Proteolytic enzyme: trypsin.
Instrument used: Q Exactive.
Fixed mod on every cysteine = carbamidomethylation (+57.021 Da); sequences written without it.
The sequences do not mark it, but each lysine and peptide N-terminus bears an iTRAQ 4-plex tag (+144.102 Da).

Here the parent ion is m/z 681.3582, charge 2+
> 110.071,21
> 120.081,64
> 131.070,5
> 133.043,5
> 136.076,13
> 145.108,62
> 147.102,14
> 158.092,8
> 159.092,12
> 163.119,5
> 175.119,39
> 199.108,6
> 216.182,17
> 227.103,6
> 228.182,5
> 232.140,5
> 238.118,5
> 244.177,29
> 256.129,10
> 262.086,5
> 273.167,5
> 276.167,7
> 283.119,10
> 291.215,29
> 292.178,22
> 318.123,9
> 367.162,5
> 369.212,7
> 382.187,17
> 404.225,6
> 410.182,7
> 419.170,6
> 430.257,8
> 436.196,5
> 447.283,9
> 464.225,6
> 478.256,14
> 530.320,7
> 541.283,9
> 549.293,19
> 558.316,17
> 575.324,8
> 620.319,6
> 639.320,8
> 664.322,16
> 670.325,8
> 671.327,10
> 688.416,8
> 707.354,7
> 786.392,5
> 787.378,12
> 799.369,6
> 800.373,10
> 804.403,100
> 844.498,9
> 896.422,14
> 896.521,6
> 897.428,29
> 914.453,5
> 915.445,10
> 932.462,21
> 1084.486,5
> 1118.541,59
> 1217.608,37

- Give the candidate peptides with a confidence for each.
  - VWQPSALTCR | firm, 99%

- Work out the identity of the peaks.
  133.043: C(cam) immonium, 145.108: intact tag, 158.092: y1-NH3, 159.092: W immonium, 175.119: y1, 216.182: a1, 238.118: internal PSA-H2O, 244.177: b1, 256.129: internal PSA, 262.086: internal TC, 318.123: y2-NH3, 369.212: internal PSAL, 419.170: y3-NH3, 430.257: b2, 436.196: y3, 530.320: a3, 558.316: b3, 620.319: y5, 707.354: y6, 786.392: y7-H2O, 787.378: y7-NH3, 804.403: y7, 914.453: y8-H2O, 932.462: y8, 1118.541: y9

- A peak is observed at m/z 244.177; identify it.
  mz=244.177; ion=b1; description=the first residue (V), charge 1+

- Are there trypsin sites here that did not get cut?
  Zero missed sites.

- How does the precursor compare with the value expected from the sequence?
  Calc. m/z 681.3594, error -1.8 ppm.